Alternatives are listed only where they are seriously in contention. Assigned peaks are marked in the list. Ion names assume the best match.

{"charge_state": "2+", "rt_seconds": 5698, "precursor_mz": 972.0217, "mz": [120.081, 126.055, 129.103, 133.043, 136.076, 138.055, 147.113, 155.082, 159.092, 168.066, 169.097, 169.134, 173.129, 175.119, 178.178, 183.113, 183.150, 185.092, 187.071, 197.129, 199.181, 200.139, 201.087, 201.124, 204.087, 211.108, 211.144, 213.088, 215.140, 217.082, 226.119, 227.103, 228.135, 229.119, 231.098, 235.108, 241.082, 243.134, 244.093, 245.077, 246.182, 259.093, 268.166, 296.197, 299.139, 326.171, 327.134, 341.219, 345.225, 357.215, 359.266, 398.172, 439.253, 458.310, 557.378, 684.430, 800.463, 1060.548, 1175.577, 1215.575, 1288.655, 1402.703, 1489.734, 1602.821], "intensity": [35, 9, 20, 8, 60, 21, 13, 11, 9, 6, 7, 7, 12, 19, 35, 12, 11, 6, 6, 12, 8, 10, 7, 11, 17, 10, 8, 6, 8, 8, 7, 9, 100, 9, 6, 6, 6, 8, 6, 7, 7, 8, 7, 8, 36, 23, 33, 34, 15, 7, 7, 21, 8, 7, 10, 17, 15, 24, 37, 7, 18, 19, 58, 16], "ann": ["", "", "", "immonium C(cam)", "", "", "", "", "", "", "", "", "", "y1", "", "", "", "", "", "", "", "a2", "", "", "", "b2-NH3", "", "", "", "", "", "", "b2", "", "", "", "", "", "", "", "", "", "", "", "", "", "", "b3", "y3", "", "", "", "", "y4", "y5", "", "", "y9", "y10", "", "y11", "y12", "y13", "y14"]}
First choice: LNIISNLDC[Carbamidomethyl]VN[Deamidated]EVIGIR (very low, 25%)

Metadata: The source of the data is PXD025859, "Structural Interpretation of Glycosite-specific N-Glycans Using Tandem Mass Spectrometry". Conditions of this sample: organism: Mus musculus; material: brain; treatment: sialidase. Digestion was done with trypsin. Fragmentation was carried out by HCD, with Orbitrap Fusion Lumos as the instrument.